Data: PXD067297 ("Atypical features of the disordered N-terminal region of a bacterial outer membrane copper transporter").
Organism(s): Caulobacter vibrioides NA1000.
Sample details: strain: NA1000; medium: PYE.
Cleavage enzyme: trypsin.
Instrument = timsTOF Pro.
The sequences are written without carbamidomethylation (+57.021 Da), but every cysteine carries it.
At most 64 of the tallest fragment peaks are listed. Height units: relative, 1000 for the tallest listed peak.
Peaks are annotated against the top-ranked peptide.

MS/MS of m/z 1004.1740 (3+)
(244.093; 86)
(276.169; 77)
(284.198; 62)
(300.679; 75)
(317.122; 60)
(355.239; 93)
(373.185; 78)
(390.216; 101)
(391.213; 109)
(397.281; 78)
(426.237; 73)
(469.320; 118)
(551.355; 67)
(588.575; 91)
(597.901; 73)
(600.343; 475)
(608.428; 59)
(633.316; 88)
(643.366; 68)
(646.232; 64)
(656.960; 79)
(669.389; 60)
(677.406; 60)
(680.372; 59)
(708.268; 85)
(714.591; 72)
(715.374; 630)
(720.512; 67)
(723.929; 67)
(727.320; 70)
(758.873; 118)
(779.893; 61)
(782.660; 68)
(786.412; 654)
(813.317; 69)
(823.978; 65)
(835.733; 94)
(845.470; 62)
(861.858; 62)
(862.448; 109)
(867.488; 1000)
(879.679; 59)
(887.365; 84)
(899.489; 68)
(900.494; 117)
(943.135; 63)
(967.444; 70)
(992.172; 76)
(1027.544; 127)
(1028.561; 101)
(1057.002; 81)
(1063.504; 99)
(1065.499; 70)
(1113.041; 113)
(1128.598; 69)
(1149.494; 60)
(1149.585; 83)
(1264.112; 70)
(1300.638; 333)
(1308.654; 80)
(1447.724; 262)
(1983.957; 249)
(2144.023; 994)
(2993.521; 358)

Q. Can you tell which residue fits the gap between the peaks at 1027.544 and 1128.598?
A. With a residue mass of 101.048, threonine (T) matches the gap of 101.054.

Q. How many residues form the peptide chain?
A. It contains 29 residues.

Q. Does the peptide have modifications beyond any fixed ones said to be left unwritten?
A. No, none.

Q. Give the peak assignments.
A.
y2 +TR: 276.169
y3 +N: 390.216
y5 +PL: 600.343
y5^2+: 300.679
y6 +D: 715.374
y7 +A: 786.412
y8 +I: 899.489
y9 +Q: 1027.544
y10 +T: 1128.598
y12 +GD: 1300.638
y13 +F: 1447.724
y18^2+: 967.444
y20 +PL: 2144.023
b3 +GLL: 284.198
b4 +I: 397.281
b9: 867.488
b20: 1983.957
y3-NH3: 373.185
y20-H2O^2+: 1063.504
y21-H2O^2+: 1113.041
int QD: 244.093
int PLNT: 426.237

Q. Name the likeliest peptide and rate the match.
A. GLLIAQDGVPLNEADGFGDTQIADPLNTR
Estimated probability: 0.99

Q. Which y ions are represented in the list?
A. y2, y3, y5, y6, y7, y8, y9, y10, y12, y13, y18 and y20.

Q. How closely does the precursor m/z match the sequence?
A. The m/z should be 1004.1754 in theory, so the error is -1.4 ppm.